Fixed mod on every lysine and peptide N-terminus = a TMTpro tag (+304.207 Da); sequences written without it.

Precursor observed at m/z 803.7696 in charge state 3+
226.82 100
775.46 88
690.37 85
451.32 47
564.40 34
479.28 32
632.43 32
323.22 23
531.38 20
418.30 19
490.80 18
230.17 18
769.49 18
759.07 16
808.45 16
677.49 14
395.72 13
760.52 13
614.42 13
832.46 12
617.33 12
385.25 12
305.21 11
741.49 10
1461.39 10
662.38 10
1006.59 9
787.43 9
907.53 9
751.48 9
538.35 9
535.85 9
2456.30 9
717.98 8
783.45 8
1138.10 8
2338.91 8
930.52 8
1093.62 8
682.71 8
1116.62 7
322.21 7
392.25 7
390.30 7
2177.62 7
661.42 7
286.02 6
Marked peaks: 305.21: intact tag, 451.32: y1, 538.35: y2, 661.42: b4, 783.45: y5, 808.45: b5, 907.53: b6, 930.52: y6, 1006.59: b7, 1093.62: b8
Peptide call: GVISM(+15.99)VVSSANNFGTSSK 90%
Modified residues: oxidation on M5; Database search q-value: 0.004; Protein's organism: Bdellovibrio bacteriovorus; Order not fixed by the main ion series: G1-S4, S9-N12, G14-S16

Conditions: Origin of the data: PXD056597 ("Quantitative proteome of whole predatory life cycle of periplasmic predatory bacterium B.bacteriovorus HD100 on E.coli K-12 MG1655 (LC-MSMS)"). organism=Bdellovibrio bacteriovorus HD100. Enzyme: trypsin. Tandem mass spectra were obtained on Orbitrap Fusion Lumos.